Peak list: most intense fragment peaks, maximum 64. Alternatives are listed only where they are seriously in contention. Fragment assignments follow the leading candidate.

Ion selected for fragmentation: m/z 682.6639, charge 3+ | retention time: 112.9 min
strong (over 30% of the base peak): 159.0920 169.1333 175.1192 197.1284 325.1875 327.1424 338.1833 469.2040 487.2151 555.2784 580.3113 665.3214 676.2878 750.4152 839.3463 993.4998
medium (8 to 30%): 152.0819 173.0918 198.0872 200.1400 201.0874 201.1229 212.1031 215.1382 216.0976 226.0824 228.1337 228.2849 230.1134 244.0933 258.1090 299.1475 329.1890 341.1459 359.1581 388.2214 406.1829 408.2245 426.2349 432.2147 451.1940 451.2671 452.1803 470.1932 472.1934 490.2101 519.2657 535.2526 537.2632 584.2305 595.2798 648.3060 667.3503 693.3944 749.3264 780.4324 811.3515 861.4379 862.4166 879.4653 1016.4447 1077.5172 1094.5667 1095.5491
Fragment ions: y1 +R 175.1192; y3 +YL 451.2671; y4 +E 580.3113; y5 +I 693.3944; y6 +G 750.4152; y7 +E 879.4653; y8 +N 993.4998; b2 +(ac)-HF 327.1424; b3 +Y 490.2101; b4 +W 676.2878; b5 +Y 839.3463; y7-H2O 861.4379; y9-NH3 1077.5172; b3-H2O 472.1934; a1 152.0819; a2 299.1475; imm(W) 159.0920
Match: (ac)-HFYWYLTNEGIEYLR [fairly confident]
Modified residues: acetylation on the N-terminus; Precursor error: +0.8 ppm; Matched intensity: 35%; Bonds covered: 11 of 14; Protein's organism: Bombyx mori

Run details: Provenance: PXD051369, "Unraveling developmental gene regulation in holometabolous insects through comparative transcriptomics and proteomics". The sample derives from Bombyx mori. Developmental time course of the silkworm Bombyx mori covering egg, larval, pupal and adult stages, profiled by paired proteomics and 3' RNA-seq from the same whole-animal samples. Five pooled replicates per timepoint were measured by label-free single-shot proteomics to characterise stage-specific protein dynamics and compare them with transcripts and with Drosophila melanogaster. Sample details: material: whole animal; time: egg, freshly laid (white); stage: egg. Proteins were proteolysed with trypsin. Acquisition: HCD on Orbitrap Exploris 480.